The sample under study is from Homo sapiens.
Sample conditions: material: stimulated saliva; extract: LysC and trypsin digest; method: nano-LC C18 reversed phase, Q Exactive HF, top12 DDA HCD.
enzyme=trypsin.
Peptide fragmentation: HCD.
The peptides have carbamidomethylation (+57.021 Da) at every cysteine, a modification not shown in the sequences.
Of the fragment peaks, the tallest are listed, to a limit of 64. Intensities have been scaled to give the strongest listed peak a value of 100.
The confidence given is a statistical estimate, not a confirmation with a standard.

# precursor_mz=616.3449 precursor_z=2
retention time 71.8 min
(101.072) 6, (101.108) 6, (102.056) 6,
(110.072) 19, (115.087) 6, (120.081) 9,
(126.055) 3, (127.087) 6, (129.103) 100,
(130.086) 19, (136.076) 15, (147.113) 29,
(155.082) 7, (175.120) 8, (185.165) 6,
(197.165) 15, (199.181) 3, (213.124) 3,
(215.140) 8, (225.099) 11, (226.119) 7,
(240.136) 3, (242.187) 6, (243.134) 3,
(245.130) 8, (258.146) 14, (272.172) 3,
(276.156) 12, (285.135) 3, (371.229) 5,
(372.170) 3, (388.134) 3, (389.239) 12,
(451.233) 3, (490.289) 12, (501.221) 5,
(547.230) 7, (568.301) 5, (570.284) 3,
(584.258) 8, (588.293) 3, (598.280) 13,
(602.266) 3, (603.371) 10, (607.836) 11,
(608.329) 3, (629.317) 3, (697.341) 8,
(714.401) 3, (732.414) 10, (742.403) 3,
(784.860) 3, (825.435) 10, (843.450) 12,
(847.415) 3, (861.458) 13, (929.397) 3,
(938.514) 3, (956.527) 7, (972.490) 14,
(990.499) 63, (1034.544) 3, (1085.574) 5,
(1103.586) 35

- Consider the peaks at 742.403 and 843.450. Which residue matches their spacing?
  The interval measures 101.047 and matches threonine (T), residue mass 101.048.

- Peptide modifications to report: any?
  Yes (deamidation on Q5).

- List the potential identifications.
    KIEEQ(+0.98)LTLEK (99%)

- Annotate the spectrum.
  101.108 (a1); 102.056 (Imm-E); 129.103 (y1-H2O); 130.086 (y1-NH3); 147.113 (y1); 215.140 (int. LT); 242.187 (b2); 243.134 (int. IE); 258.146 (y2-H2O); 276.156 (y2); 371.229 (b3); 388.134 (int. EEQ(+0.98)); 389.239 (y3); 490.289 (y4); 501.221 (int. IEEQ(+0.98)); 603.371 (y5); 607.836 (prec-NH3²⁺); 629.317 (b5); 714.401 (y6-H2O); 732.414 (y6); 742.403 (b6); 825.435 (b7-H2O); 843.450 (b7); 861.458 (y7); 938.514 (b8-H2O); 956.527 (b8); 972.490 (y8-H2O); 990.499 (y8); 1085.574 (b9); 1103.586 (y9)

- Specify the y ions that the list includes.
  y1, y2, y3, y4, y5, y6, y7, y8 and y9.